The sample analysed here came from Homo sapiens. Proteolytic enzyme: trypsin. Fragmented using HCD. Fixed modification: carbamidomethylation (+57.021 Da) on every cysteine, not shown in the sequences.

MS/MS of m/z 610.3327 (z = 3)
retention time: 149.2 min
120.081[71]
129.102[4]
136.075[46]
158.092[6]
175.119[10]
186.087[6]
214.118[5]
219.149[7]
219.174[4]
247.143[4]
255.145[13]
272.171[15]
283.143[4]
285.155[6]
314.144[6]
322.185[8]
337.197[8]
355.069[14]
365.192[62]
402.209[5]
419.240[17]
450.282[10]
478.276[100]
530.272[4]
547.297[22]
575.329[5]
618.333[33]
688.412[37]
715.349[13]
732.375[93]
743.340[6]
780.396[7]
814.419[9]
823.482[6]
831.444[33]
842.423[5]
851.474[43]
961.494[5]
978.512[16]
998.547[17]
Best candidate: [Carbamyl]-IAHIPLYFVNAQFPR (secure, 99%)
Elemental formula: C88H129N23O20 | Calculated monoisotopic mass: 1827.9784 Da | Error: -1.2 ppm | Matched intensity: 95% | Measured neutral mass: 1827.976 Da | Residues the ladder does not order: I1-H3
Annotation:
* 175.119 = y1
* 272.171 = y2
* 419.240 = y3
* 547.297 = y4
* 618.333 = y5
* 732.375 = y6
* 831.444 = y7
* 978.512 = y8
* 365.192 = b3
* 478.276 = b4
* 575.329 = b5
* 688.412 = b6
* 851.474 = b7
* 998.547 = b8
* 158.092 = y1-17
* 255.145 = y2-17
* 402.209 = y3-17
* 530.272 = y4-17
* 715.349 = y6-17
* 814.419 = y7-17
* 961.494 = y8-17
* 129.102 = a1
* 337.197 = a3
* 450.282 = a4
* 823.482 = a7
* 186.087 = internal NA
* 214.118 = internal VN
* 219.149 = internal FV-28
* 247.143 = internal FV
* 285.155 = internal VNA
* 314.144 = internal NAQ
* 322.185 = internal AHI
* 120.081 = immonium F
* 136.075 = immonium Y